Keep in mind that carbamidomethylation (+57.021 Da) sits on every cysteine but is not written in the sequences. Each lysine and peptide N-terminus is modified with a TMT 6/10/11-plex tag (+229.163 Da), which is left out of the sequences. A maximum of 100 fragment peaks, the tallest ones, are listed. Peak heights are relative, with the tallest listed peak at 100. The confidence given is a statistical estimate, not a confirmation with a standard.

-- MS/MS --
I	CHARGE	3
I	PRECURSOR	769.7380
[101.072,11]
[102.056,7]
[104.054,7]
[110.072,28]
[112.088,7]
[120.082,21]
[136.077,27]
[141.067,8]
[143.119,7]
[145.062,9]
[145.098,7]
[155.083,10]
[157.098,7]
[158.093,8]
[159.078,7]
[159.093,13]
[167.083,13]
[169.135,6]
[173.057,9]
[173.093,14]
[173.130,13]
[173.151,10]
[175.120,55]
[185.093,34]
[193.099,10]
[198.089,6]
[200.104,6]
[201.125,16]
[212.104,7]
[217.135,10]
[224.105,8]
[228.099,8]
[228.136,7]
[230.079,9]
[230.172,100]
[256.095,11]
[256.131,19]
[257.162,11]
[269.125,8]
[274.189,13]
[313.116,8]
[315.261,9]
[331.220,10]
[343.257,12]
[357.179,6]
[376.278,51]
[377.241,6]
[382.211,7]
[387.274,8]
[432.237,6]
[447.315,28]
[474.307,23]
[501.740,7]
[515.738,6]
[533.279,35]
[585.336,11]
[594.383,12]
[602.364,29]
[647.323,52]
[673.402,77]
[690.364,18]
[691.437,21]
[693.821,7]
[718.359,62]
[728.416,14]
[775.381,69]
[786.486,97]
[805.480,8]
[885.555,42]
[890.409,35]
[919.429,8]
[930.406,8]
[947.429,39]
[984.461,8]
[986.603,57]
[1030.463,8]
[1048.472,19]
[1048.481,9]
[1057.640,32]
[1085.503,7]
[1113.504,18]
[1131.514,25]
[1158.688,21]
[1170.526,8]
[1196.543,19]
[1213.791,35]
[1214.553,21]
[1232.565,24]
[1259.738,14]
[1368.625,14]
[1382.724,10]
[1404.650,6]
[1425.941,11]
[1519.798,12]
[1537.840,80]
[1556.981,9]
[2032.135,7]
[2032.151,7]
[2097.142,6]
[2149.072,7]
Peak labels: 101.072 is Imm-Q, 112.088 is Imm-R-NH3, 141.067 is GT-H2O internal, 145.062 is GD-CO internal, 145.098 is TA-CO internal, 155.083 is TA-H2O internal, 158.093 is y1-NH3+, 159.078 is GT internal, 173.057 is GD internal, 173.093 is TA internal, 173.130 is TV-CO internal, 175.120 is y1+, 200.104 is AQ internal, 201.125 is TV internal, 230.079 is DN internal, 230.172 is tag ion, 257.162 is y2-NH3+, 274.189 is y2+, 331.220 is b1+, 387.274 is y3+, 474.307 is y4+, 533.279 is b3+, 585.336 is y5-NH3+, 602.364 is y5+, 647.323 is b4+, 673.402 is y6+, 690.364 is a5+, 718.359 is b5+, 775.381 is b6+, 786.486 is y7+, 885.555 is y8+, 890.409 is b7+, 919.429 is a8+, 930.406 is b8-NH3+, 947.429 is b8+, 986.603 is y9+, 1030.463 is b9-H2O+, 1048.472 is b9+, 1057.640 is y10+, 1131.514 is b10-H2O+, 1158.688 is y11+, 1232.565 is b11-H2O+, 1259.738 is y12+, 1404.650 is b13-H2O+
Sequence: TSDNAGDGTTTATVLAQSIVR
Certainty: high, 99%
Modified residues: only the fixed ones
Monoisotopic mass: 2306.1917 Da
Precursor error: +0.2 ppm
Intensity explained: 60%

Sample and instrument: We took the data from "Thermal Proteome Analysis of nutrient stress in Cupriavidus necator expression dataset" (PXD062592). Sample species: Cupriavidus necator H16. Sample details: strain: H16; material: cells. Cleavage enzyme: trypsin. MS used: Q Exactive. Processing: isotope clusters collapsed and converted to charge 1; other peaks left as measured.